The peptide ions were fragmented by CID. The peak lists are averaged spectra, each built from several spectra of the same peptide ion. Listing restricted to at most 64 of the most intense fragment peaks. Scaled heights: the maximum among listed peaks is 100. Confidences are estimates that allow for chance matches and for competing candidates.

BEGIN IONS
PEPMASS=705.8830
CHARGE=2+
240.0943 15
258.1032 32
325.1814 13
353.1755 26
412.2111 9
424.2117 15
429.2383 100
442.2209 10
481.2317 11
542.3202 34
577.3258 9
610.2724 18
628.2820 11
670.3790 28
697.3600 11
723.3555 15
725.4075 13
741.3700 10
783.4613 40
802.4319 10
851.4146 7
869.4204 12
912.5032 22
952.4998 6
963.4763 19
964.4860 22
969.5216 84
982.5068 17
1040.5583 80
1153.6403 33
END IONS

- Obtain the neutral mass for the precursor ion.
  1409.751 Da, which is the difference m/z − 1.00728 multiplied by 2.

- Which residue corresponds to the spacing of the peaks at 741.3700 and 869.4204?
  A residue mass of 128.0586, that of glutamine (Q), matches the observed gap of 128.0504.

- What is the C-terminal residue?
  Lysine, symbol K.

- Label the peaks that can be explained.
  b(2)-H2O = 240.0943, b(2) = 258.1032, b(3)-H2O = 353.1755, y(4)-NH3 = 412.2111, b(4)-H2O = 424.2117, y(4) = 429.2383, b(4) = 442.2209, b(5)-H2O = 481.2317, y(5) = 542.3202, y(11)^2+ = 577.3258, b(6)-H2O = 610.2724, b(6) = 628.2820, y(6) = 670.3790, precursor-NH3^2+ = 697.3600, b(7)-H2O = 723.3555, b(7) = 741.3700, y(7) = 783.4613, b(8)-H2O = 851.4146, b(8) = 869.4204, y(8) = 912.5032, y(9)-NH3 = 952.4998, b(9)-H2O = 964.4860, y(9) = 969.5216, b(9) = 982.5068, y(10) = 1040.5583, y(11) = 1153.6403

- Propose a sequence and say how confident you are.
  EQIAGELQLPANK
Match confidence: 99%
Not ruled out: none in contention